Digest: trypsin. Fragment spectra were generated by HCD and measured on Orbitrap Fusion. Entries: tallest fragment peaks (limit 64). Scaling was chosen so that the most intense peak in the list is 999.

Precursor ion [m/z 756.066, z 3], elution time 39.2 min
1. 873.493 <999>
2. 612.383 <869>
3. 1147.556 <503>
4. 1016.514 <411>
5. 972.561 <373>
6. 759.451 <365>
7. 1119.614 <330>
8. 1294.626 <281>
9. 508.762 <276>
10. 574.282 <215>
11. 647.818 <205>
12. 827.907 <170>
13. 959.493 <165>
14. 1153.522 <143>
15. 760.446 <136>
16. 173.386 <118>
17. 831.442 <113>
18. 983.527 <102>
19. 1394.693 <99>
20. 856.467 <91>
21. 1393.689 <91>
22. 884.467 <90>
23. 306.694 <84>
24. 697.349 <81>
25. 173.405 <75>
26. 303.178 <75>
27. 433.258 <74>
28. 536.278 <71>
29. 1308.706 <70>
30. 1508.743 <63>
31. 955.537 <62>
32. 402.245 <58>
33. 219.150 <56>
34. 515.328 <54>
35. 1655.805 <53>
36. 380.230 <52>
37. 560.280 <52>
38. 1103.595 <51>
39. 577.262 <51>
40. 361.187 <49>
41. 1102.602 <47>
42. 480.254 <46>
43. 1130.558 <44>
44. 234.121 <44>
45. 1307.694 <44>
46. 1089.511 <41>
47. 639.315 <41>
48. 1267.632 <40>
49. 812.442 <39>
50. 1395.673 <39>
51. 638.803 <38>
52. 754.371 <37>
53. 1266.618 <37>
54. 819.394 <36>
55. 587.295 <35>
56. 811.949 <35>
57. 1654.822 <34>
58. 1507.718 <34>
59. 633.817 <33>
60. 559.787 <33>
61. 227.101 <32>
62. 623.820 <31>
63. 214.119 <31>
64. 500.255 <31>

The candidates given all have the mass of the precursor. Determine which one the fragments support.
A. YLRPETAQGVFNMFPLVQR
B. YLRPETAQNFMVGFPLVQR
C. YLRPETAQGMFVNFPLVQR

The peptide is YLRPETAQGMFVNFPLVQR (C).

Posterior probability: 99%
Annotation:
- y7, 873.493
- y5, 612.383
- b10, 1147.556
- b9, 1016.514
- y8, 972.561
- y6, 759.451
- b11, 1294.626
- b9²⁺, 508.762
- b10²⁺, 574.282
- b11²⁺, 647.818
- b14²⁺, 827.907
- b8, 959.493
- b7, 831.442
- b12 M+1, 1394.693
- y7-NH3, 856.467
- b12, 1393.689
- y5²⁺, 306.694
- b12²⁺, 697.349
- y2, 303.178
- b3, 433.258
- y11 M+1, 1308.706
- y8-NH3, 955.537
- y3, 402.245
- y4, 515.328
- y6²⁺, 380.230
- y9-NH3 M+1, 1103.595
- int. FVN, 361.187
- y9-NH3, 1102.602
- b8²⁺, 480.254
- y11, 1307.694
- b11-H2O²⁺, 638.803
- b13²⁺, 754.371
- b14-NH3²⁺, 819.394
- b14, 1654.822
- b13, 1507.718
- int. PE, 227.101
- int. VN, 214.119
- b9-NH3²⁺, 500.255